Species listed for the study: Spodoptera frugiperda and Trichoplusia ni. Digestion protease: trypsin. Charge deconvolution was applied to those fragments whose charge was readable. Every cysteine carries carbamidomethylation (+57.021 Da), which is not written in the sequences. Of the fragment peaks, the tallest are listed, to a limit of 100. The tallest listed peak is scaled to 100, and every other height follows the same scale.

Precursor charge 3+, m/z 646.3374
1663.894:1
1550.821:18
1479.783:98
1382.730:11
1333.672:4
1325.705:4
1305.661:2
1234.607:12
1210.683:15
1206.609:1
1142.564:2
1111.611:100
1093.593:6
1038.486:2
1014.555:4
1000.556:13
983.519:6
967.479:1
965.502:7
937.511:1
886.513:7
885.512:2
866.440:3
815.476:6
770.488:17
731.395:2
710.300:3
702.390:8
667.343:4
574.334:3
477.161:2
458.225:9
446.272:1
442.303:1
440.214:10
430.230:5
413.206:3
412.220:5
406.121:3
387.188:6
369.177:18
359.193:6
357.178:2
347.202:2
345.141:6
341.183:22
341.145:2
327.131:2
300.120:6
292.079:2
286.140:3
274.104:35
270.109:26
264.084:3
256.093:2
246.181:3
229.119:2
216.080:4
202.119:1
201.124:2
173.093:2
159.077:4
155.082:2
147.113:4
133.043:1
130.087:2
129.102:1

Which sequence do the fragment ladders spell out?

The precursor ion (m/z 646.3374, charge 3+) has a neutral mass of 1935.990 Da.

y series, C-terminal residue first, counted from water plus a proton (19.018):
y1 147.113: +128.095 = K
y2 246.181: +99.068 = V
y4 442.303: +196.122 = a gap that fits P + V (order open)
y? 770.488: +328.185 = a gap, not read here
y? 885.512: +115.024 = D
y? 1014.555: +129.043 = E
y? 1111.611: +97.056 = P
y? 1210.683: +99.072 = V
y? 1325.705: +115.022 = D
y? 1382.730: +57.025 = G
y? 1479.783: +97.053 = P
y? 1550.821: +71.038 = A
y? 1663.894: +113.073 = L/I
Remainder from the last y ion to MH+: 273.10 = a gap that fits C(+57.02) + L/I, or S + W (order open)

b ions read from the N-terminal end; the starting point is a proton (1.007):
b2 159.077: +158.070 = a gap that fits A + S, or G + T (order open)
b3 274.104: +115.027 = D
b4 387.188: +113.084 = L/I
b5 458.225: +71.037 = A

These singly charged ions give only part of the sequence: <158.070>DLAPGDVPED<328.185><196.122>VK. L is written for L/I.

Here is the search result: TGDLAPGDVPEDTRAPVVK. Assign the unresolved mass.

158.070 = TG (calculated 158.069)
328.185 = TRA (calculated 328.186)
196.122 = PV (calculated 196.121)
The whole peptide comes to 1935.990 Da, against 1935.990 measured.

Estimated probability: 99%
Fragment ions: y1-H2O 129.102; y1-NH3 130.087; y1 147.113; int. PG 155.082; b2 159.077; int. DL-CO 201.124; int. DL 229.119; y2 246.181; b3-H2O 256.093; int. PGD 270.109; b3 274.104; int. GDL 286.140; int. APGD 341.145; int. GDLA 357.178; a4 359.193; b4-H2O 369.177; b4 387.188; a5 430.230; b5-H2O 440.214; y4 442.303; b5 458.225; y14-H2O^2+ 731.395; y7 770.488; y8 885.512; y9 1014.555; y10-H2O 1093.593; y10 1111.611; y11 1210.683; y12 1325.705; y13 1382.730; y14 1479.783; y15 1550.821; y16 1663.894